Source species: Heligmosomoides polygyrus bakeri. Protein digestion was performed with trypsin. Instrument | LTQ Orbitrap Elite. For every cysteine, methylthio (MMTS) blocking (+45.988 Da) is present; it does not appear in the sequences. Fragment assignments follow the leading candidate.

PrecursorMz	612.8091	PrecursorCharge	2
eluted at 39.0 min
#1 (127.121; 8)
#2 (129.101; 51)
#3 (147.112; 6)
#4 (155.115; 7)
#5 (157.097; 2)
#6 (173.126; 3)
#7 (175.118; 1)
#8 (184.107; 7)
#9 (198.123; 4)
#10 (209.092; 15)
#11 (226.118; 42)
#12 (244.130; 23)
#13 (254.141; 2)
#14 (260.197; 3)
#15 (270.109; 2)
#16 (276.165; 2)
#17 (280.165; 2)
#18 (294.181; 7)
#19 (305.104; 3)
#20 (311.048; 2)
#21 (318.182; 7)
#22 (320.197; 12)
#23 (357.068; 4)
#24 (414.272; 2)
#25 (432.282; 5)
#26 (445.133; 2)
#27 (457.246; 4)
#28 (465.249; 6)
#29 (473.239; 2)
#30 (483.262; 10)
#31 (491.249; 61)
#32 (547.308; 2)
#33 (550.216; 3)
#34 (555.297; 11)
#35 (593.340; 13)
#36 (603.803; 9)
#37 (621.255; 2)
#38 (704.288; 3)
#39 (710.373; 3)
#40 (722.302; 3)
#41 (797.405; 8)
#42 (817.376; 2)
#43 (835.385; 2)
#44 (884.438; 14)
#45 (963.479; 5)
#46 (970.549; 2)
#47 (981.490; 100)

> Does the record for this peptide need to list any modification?
No, nothing to report.

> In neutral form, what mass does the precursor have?
Neutral mass: 1223.604 Da; formula: (m/z − 1.00728) × 2.

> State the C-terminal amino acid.
Lysine, written K.

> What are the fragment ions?
y1-H2O = 129.101, y1 = 147.112, b2-H2O = 226.118, b2 = 244.130, y2 = 260.197, y4-H2O = 414.272, y4 = 432.282, y9^2 = 491.249, y5 = 547.308, int(PSSYD) = 550.216, y10^2 = 555.297, precursor-H2O^2 = 603.803, int(PSSYDA) = 621.255, y6 = 710.373, y7 = 797.405, y8 = 884.438, y9-H2O = 963.479, y9 = 981.490

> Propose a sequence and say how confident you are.
DKPSSYDATLK (confidence 0.99)

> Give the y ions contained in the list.
y1, y2, y4, y5, y6, y7, y8, y9 and y10.

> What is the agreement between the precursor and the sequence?
From the calculated m/z, 612.8090, an error of +0.2 ppm follows.

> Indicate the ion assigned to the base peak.
m/z 981.490 is labelled y9, which refers to the last 9 residues (PSSYDATLK), charge 1+.

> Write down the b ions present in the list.
b2.